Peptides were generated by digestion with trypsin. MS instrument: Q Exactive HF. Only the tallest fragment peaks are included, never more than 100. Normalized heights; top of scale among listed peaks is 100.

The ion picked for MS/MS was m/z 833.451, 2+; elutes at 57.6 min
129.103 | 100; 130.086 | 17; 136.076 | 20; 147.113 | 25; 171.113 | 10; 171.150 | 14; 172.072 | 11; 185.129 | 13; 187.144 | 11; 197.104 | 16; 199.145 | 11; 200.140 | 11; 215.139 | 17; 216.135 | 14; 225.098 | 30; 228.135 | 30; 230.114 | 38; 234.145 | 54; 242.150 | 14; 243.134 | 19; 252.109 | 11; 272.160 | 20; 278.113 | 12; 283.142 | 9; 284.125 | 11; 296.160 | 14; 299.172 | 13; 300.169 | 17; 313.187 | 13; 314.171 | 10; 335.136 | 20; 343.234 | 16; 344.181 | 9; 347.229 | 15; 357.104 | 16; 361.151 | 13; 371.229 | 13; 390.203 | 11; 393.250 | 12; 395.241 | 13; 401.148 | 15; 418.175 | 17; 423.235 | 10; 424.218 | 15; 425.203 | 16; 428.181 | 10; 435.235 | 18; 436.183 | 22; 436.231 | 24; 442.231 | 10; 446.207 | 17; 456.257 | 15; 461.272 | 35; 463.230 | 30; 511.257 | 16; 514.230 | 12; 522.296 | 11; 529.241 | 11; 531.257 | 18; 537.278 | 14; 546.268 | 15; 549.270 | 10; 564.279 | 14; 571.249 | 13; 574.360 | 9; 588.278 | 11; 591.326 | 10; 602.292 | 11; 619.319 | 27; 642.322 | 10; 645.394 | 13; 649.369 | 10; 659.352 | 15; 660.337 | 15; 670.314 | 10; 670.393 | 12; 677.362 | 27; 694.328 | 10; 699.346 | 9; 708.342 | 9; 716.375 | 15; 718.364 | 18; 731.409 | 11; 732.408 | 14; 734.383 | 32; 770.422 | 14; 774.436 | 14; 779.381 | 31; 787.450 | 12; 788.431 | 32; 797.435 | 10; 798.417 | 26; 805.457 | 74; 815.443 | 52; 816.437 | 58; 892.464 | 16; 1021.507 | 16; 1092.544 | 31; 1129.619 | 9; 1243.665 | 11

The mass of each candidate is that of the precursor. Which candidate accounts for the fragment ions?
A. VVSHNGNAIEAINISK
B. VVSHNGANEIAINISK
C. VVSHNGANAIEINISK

A, i.e. VVSHNGNAIEAINISK. Match counts for b and y ions: 20 for A, 17 for B and 14 for C.

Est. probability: 99%
Fragment ions: 129.103: y(1)-H2O, 130.086: y(1)-NH3, 147.113: y(1), 171.150: a(2), 199.145: b(2), 216.135: y(2)-H2O, 234.145: y(2), 296.160: int(AIE-H2O), 299.172: int(NAI), 314.171: int(AIE), 347.229: y(3), 395.241: a(4), 423.235: b(4), 461.272: y(4), 511.257: b(10)++, 537.278: b(5), 574.360: y(5), 645.394: y(6), 660.337: b(13)++, 708.342: b(7), 734.383: y(14)++, 774.436: y(7), 779.381: b(8), 892.464: b(9), 1021.507: b(10), 1092.544: b(11), 1129.619: y(11), 1243.665: y(12)